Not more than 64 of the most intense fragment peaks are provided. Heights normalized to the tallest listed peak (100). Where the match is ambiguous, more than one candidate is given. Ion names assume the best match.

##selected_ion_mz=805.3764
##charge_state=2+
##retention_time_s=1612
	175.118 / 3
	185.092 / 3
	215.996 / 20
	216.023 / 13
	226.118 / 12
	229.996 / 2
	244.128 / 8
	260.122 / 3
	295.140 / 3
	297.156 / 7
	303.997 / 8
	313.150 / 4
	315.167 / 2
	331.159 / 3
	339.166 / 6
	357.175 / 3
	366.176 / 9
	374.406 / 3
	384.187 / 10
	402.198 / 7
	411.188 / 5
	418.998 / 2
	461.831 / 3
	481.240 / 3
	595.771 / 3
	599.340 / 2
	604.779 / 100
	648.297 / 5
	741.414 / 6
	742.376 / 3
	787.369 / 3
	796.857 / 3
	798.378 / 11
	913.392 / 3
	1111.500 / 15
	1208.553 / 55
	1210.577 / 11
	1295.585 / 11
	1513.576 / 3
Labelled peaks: {"604.779": "y12++", "1208.553": "y12+", "1111.500": "y11+", "226.118": "b3-H2O+", "798.378": "y8+", "1295.585": "y13+", "384.187": "b5-H2O+", "244.128": "b3+", "297.156": "b4-H2O+", "402.198": "b5+", "648.297": "y13++", "411.188": "int(PPTD)", "331.159": "int(ATAS)", "357.175": "int(TASP)", "913.392": "y9+", "595.771": "y12-H2O++", "185.092": "int(SP)", "481.240": "b6-H2O+", "175.118": "y1+", "796.857": "precursor-NH3++", "260.122": "int(TAS)", "315.167": "b4+"}
Best hit: AATASPPTDGTSGYSAR (confidence 90%)
Monoisotopic mass: 1608.7380 Da; Mass error: +0.2 ppm; Backbone bonds with an ion: 7 of 16; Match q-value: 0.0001; Source protein: Microtubule associated protein 1A (MAP1A, A0A3Q1M9Z4); Species: Bos taurus; Precursor neutral mass: 1608.738 Da; Residues whose order the peaks leave open: A1-T3, P7-T8, G10-A16

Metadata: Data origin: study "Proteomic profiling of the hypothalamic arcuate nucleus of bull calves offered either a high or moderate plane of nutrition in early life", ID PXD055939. Taxon: Bos taurus. Recorded for this sample: material: hypothalamic arcuate nucleus. The digestion used trypsin. Recorded with HCD fragmentation (instrument: Q Exactive HF).